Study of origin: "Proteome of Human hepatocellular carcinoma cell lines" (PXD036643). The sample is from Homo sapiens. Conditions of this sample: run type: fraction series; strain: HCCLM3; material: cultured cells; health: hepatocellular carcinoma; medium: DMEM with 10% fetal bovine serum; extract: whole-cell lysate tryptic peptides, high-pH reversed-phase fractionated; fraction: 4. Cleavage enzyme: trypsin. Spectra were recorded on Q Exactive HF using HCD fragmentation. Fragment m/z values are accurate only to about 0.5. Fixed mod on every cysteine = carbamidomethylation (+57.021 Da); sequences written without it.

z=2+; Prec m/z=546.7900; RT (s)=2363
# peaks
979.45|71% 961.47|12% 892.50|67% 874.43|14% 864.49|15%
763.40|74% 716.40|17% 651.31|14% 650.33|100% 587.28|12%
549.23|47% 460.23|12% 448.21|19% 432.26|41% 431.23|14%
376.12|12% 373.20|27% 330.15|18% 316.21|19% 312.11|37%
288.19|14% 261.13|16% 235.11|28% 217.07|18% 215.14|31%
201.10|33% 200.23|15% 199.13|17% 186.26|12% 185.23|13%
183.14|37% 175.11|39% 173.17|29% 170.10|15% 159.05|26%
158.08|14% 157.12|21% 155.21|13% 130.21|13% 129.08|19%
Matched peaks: [(157.12, "y1-H2O"), (173.17, "a2"), (175.11, "y1"), (183.14, "b2-H2O"), (201.10, "b2"), (288.19, "y2"), (312.11, "b3-H2O"), (330.15, "b3"), (373.20, "y6-H2O^2+"), (431.23, "y3-NH3"), (448.21, "y3"), (549.23, "y4"), (650.33, "y5"), (651.31, "y5 isotope"), (763.40, "y6"), (874.43, "y7-H2O"), (892.50, "y7"), (961.47, "y8-H2O"), (979.45, "y8")]
Match: LSELTTCLR (0.99)
Modifications: only the fixed ones; Theoretical neutral mass: 1091.5645 Da; Source protein: Stromal interaction molecule 2 (STIM2, Q9P246); Protein positions: 420-428; Organism: Homo sapiens; Cleavage: one end was not made by the enzyme; Stretches of unproven order: none